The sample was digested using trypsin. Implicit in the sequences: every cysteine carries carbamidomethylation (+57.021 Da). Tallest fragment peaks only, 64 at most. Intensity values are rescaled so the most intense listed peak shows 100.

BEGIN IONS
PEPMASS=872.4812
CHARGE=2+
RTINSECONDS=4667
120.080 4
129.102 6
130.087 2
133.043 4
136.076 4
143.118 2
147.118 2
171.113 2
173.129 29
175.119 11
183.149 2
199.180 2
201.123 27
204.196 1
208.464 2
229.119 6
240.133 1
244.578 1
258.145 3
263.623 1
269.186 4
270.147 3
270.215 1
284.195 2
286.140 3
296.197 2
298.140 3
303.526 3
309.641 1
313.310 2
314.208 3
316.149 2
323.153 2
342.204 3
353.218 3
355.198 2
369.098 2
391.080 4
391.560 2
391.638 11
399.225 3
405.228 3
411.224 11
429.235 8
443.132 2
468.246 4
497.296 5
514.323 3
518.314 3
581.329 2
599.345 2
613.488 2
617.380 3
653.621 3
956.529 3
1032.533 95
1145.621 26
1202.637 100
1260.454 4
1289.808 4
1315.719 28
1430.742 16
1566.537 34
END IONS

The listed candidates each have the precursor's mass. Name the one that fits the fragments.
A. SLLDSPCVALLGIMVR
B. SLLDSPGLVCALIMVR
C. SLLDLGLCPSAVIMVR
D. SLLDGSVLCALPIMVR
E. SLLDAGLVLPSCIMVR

SLLDLGLCPSAVIMVR, choice C. Matched b and y ions per candidate: 8 for A, 8 for B, 13 for C, 8 for D and 8 for E.

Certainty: 0.98
Marked peaks: immonium C(cam) at 133.04; int. LG-CO at 143.12; int. LG at 171.11; a_2 at 173.13; y_1 at 175.12; b_2 at 201.12; int. LD at 229.12; int. SAV-H2O at 240.13; int. SAV at 258.15; int. LGL at 284.20; int. DLG at 286.14; b_3-H2O at 296.20; b_3 at 314.21; int. LLD at 342.20; int. PSAV at 355.20; int. LDLG at 399.23; y_3 at 405.23; b_4-H2O at 411.22; b_4 at 429.24; y_4 at 518.31; b_6-H2O at 581.33; b_6 at 599.35; y_5 at 617.38; y_9 at 1032.53; y_10 at 1145.62; y_11 at 1202.64; y_12 at 1315.72; y_13 at 1430.74